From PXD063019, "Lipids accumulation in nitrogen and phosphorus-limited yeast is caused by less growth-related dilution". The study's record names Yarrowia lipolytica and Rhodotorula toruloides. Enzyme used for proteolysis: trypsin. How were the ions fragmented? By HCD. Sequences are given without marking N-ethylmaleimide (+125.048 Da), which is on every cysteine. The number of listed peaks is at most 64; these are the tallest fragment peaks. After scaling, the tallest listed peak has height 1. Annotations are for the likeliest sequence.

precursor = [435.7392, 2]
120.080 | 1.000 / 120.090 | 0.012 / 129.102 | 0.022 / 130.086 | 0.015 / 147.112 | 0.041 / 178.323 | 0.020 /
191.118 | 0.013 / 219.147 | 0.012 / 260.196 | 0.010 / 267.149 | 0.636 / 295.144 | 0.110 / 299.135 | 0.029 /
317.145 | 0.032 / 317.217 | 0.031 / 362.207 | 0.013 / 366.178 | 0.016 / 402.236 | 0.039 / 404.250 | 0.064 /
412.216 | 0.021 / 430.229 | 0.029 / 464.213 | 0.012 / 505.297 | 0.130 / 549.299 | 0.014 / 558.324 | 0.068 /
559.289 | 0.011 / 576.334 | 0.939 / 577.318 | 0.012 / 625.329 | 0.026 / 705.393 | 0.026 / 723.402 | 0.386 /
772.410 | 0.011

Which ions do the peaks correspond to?
147.112 -> y1 | 260.196 -> y2 | 317.217 -> y3 | 404.250 -> y4 | 505.297 -> y5 | 576.334 -> y6 | 723.402 -> y7 | 362.207 -> y7 2+ | 295.144 -> b2 | 366.178 -> b3 | 129.102 -> y1-H2O | 130.086 -> y1-NH3 | 558.324 -> y6-H2O | 705.393 -> y7-H2O | 267.149 -> a2 | 317.145 -> int. ATSG | 120.080 -> imm(F)

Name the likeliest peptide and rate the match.
FFATSGIK, probability 99%

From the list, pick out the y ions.
y1, y2, y3, y4, y5, y6 and y7.